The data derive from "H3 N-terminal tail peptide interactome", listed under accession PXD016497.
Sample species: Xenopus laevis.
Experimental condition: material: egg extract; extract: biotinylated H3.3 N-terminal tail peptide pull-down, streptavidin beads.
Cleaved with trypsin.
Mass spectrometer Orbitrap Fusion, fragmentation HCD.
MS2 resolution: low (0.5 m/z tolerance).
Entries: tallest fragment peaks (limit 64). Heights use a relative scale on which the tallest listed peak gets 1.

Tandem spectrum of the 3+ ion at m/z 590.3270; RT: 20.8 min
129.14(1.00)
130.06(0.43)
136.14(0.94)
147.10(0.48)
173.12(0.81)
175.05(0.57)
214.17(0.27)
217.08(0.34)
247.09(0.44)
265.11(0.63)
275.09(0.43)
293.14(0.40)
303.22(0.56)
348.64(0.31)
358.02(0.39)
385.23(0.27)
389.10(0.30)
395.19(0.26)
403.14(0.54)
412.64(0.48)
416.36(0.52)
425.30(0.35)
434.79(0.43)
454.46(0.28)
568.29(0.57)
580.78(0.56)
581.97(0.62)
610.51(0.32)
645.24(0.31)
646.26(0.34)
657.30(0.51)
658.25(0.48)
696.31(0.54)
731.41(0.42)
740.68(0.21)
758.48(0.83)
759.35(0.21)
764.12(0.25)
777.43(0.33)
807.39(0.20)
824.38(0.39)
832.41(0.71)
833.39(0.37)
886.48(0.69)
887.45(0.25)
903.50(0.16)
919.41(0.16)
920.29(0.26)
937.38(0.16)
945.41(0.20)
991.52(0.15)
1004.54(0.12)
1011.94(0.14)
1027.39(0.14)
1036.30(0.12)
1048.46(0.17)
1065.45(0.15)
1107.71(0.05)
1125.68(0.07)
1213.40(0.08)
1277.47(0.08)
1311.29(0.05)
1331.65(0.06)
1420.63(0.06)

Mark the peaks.
147.10: y1; 275.09: y2; 348.64: b6^2; 358.02: b3; 385.23: y3-H2O; 403.14: y3; 412.64: b7^2; 568.29: b5; 696.31: b6; 731.41: y6; 807.39: b7-NH3; 824.38: b7; 832.41: y7; 833.39: y7 isotope; 919.41: b8-H2O; 937.38: b8; 945.41: y8; 1107.71: b10-H2O; 1125.68: b10

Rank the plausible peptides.
SNRPLQQLTSLQQQK
Posterior probability: 99%